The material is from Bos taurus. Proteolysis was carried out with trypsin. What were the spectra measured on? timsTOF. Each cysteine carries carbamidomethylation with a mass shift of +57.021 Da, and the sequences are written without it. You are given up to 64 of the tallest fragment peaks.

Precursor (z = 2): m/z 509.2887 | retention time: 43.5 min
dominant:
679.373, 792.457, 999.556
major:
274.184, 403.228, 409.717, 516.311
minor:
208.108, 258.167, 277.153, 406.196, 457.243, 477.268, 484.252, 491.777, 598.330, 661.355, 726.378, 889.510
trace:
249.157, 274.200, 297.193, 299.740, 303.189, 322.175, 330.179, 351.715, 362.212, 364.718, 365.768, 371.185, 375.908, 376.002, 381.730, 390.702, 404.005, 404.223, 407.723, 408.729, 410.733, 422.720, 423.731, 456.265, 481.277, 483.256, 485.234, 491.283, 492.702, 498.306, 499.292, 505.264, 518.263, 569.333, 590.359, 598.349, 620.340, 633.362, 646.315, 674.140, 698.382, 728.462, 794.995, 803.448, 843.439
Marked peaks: 274.184 [y2 +VR], 403.228 [y3 +E], 516.311 [y4 +L], 679.373 [y5 +Y], 792.457 [y6 +I], 889.510 [y7 +P], 498.306 [y4-H2O], 208.108 [b2-H2O], 322.175 [b3-NH3], 484.252 [b4-H2O], 485.234 [b4-NH3], 726.378 [b6-H2O], 249.157 [int(IY-CO)], 277.153 [int(IY)], 406.196 [int(YLE)], 505.264 [int(YLEV)]
Top candidate: QPIYLEVR, probability 99%
Formula: C47H76N12O13
Matched intensity: 60%
Protein match: Zona pellucida sperm-binding protein 2 (ZP2, Q9BH10)
Location: 517-524
Protein's organism: Bos taurus